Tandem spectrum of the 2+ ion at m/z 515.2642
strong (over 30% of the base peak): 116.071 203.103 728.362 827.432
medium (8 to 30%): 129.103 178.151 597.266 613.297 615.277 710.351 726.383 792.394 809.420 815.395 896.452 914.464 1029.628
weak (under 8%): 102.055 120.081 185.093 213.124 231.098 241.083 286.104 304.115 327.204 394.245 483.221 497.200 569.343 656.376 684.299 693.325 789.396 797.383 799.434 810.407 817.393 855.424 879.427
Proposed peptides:
  EENKNLVSP (prob. 99%)
Modified residues: none | Theoretical neutral mass: 1028.5138 Da | Precursor mass error: +0.0 ppm | Protein match: Nuclear receptor coactivator 6 (NCOA6, Q14686) | Position in protein: 1474-1482 | Order not fixed by the main ion series: E1-N5
Assigned peaks:
| m/z | ion |
|---|---|
| 102.06 | a1 |
| 116.07 | y1 |
| 185.09 | y2-H2O |
| 203.10 | y2 |
| 231.10 | a2 |
| 241.08 | b2-H2O |
| 327.20 | int. NLV |
| 483.22 | b4-H2O |
| 597.27 | b5-H2O |
| 615.28 | b5 |
| 710.35 | b6-H2O |
| 728.36 | b6 |
| 799.43 | a7 |
| 809.42 | b7-H2O |
| 810.41 | b7-NH3 |
| 827.43 | b7 |
| 896.45 | b8-H2O |
| 914.46 | b8 |

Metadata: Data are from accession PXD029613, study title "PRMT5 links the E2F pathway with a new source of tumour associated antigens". Sample species: Homo sapiens. Experimental condition: strain: HCT116; material: colon cancer cells. Proteolytic digestion was not part of the sample preparation. What were the spectra measured on? Orbitrap Fusion Lumos.